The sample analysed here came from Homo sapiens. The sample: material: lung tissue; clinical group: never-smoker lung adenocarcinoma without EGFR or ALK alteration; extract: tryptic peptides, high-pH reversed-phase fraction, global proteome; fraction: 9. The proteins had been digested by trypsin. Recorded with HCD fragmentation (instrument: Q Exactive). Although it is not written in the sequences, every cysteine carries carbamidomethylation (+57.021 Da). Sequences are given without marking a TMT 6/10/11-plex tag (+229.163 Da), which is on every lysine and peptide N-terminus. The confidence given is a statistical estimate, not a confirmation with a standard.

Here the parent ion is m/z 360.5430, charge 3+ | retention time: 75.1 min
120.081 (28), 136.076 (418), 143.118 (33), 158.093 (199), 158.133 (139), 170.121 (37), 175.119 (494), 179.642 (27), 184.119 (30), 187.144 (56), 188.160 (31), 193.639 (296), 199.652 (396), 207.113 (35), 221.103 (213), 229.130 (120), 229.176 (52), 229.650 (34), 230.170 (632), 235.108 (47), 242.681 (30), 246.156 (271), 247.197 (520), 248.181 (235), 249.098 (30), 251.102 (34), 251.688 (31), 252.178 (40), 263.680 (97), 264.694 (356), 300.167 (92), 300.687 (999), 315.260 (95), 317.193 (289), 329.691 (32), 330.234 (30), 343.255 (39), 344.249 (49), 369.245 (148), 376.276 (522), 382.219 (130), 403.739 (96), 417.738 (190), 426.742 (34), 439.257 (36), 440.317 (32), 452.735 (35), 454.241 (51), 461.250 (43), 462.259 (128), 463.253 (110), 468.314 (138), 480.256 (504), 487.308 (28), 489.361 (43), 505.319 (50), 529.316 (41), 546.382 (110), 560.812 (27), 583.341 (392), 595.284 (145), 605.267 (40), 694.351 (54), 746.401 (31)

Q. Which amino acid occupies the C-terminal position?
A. Arginine (R).

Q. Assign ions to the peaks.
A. 300.687 is b3++, 230.170 is intact tag, 480.256 is y4, 175.119 is y1, 136.076 is imm(Y), 583.341 is b3-NH3, 193.639 is b1++, 317.193 is y3, 246.156 is y2, 158.093 is y1-NH3, 417.738 is b5++, 595.284 is y5, 468.314 is b2-NH3, 382.219 is b4++, 229.130 is y2-NH3, 300.167 is y3-NH3, 694.351 is y6, 235.108 is int. YA, 207.113 is int. YA-CO, 746.401 is b4-NH3

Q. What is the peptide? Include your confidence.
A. RVDYAAR
Assignment confidence: 99%